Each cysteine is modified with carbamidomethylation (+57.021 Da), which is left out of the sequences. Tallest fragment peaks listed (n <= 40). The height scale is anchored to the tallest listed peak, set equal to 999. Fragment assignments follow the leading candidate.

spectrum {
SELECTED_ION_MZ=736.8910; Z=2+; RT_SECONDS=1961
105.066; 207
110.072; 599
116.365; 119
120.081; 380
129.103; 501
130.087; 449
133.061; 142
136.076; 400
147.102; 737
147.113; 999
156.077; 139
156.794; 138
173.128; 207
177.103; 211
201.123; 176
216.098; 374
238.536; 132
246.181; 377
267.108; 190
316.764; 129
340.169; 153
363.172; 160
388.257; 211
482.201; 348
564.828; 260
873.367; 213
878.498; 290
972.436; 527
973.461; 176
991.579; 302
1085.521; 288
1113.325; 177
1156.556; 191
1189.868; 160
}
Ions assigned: 147.113 -> y1 | 246.181 -> y2 | 388.257 -> y4 | 878.498 -> y8 | 991.579 -> y9 | 564.828 -> y10++ | 216.098 -> b2 | 482.201 -> b4 | 873.367 -> b7 | 972.436 -> b8 | 1085.521 -> b9 | 1156.556 -> b10 | 129.103 -> y1-H2O | 130.087 -> y1-NH3 | 267.108 -> internal-EH | 110.072 -> imm. H | 136.076 -> imm. Y
Leading candidate: SQEHLDYVIAAVK
Match confidence: firm, 99%
Molecular formula: C66H105N17O21
Bond coverage: 10 of 12
Measured neutral mass: 1471.767 Da
Order not fixed by the main ion series: S1-Q2, D6-Y7

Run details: Digestion: trypsin. Note that the data were acquired on Q Exactive HF with HCD fragmentation.